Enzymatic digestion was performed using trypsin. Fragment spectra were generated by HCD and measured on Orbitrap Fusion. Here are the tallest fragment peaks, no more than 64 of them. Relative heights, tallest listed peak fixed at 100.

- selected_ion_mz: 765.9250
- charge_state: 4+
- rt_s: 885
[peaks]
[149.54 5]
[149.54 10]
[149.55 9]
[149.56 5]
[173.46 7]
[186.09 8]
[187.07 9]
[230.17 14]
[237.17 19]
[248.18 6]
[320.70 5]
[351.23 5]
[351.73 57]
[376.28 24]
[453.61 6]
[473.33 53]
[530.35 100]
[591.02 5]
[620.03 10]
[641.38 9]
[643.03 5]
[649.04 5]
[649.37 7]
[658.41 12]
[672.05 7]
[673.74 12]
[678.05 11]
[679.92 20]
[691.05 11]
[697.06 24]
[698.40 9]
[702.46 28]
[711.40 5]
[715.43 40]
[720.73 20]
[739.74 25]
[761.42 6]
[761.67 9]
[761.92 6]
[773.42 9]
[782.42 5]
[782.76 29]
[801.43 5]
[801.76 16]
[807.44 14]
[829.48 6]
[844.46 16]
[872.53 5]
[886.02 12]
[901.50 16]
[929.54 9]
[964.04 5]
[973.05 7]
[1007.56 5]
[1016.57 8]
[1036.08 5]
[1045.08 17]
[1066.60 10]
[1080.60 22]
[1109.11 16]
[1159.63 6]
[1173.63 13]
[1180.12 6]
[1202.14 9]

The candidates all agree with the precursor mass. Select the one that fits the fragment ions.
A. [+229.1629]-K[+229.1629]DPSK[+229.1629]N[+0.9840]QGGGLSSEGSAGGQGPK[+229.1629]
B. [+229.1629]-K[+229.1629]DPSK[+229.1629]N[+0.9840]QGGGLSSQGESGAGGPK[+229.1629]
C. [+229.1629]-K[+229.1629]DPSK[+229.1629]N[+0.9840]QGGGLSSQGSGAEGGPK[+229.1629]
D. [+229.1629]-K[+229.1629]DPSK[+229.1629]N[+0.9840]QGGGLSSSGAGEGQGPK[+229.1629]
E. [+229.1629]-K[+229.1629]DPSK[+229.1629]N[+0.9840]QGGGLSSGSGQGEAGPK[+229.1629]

Best fit: D

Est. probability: 0.95
Marked peaks: 376.28 -> y1, 473.33 -> y2, 237.17 -> y2++, 530.35 -> y3, 658.41 -> y4, 715.43 -> y5, 901.50 -> y7, 1180.12 -> y21++, 702.46 -> b2, 351.73 -> b2++, 679.92 -> b6++, 453.61 -> b6+++, 829.48 -> b10++, 886.02 -> b11++, 591.02 -> b11+++, 929.54 -> b12++, 620.03 -> b12+++, 973.05 -> b13++, 649.04 -> b13+++, 1016.57 -> b14++, 678.05 -> b14+++, 1045.08 -> b15++, 697.06 -> b15+++, 1080.60 -> b16++, 720.73 -> b16+++, 1109.11 -> b17++, 739.74 -> b17+++, 1173.63 -> b18++, 782.76 -> b18+++, 1202.14 -> b19++, 801.76 -> b19+++, 641.38 -> y4-NH3, 698.40 -> y5-NH3, 964.04 -> b13-H2O++, 1007.56 -> b14-H2O++, 1036.08 -> b15-H2O++, 761.42 -> precursor-H2O++++, 761.67 -> precursor-NH3++++, 186.09 -> int(QG), 187.07 -> int(GE), 230.17 -> intact tag, 649.37 -> b13+++ iso1, 761.92 -> precursor-NH3++++ iso1